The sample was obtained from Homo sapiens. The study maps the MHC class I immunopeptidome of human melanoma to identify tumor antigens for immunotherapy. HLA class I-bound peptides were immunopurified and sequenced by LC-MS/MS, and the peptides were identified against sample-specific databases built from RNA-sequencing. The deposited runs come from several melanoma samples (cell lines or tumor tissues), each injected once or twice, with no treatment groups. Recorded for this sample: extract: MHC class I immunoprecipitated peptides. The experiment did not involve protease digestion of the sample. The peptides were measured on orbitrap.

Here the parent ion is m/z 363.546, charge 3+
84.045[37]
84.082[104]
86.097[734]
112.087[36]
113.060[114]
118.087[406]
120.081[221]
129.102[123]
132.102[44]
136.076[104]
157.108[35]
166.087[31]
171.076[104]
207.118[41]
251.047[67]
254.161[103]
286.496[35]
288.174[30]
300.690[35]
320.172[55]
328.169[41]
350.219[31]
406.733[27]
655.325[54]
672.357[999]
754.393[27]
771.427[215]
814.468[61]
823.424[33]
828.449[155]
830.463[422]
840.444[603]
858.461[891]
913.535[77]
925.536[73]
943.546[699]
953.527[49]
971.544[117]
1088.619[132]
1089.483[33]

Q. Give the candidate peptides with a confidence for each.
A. RPRFDVSLV
P(correct): 99%

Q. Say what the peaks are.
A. 672.357 [b5] | 858.461 [b7] | 86.097 [Imm-L/I] | 943.546 [a8] | 840.444 [b7-H2O] | 830.463 [a7] | 118.087 [y1] | 120.081 [Imm-F] | 771.427 [b6] | 1088.619 [precursor] | 971.544 [b8] | 254.161 [b2] | 655.325 [b5-NH3] | 953.527 [b8-H2O] | 328.169 [b5-NH3++] | 112.087 [Imm-R-NH3] | 754.393 [b6-NH3]

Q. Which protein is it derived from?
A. Transcription factor E2F6 (E2F6, O75461), residues 61 to 69.

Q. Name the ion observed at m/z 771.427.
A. The m/z 771.427 peak is b6, meaning the first 6 residues (RPRFDV), charge 1+.